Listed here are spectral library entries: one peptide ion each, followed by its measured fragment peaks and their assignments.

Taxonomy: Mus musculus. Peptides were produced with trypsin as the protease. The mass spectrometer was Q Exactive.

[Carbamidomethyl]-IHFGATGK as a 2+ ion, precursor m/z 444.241
(143.118,1000) <a1>
(580.310,287) <y6>
(110.072,285) <imm. H>
(457.253,254)
(717.369,248) <y7>
(359.189,235) <y7^2+>
(129.103,223) <y1-H2O>
(234.124,213)
(233.129,171)
(235.156,168)
(204.135,159) <y2>
(308.172,146) <b2>
(433.241,144) <y5>
(147.113,122) <y1>
(305.182,120) <y3>
(359.029,104)
(130.087,89) <y1-NH3>
(230.150,82)
(280.177,74) <a2>
(166.061,70)
(331.208,68)
(365.188,65)
(285.134,65) <int HF>
(229.131,59)
(263.149,52)
(291.146,51)
(186.124,50) <y2-H2O>
(136.076,48)
(630.320,45)
(261.124,43)
(257.140,40) <int HF-CO>
(376.219,39) <y4>
(421.730,38)
(699.354,37) <y7-H2O>
(205.098,36) <int FG>
(276.135,36) <int FGA>
(413.194,35) <int HFGA>
(660.348,34)
(244.166,32)
(200.140,30)
ID confidence: 90%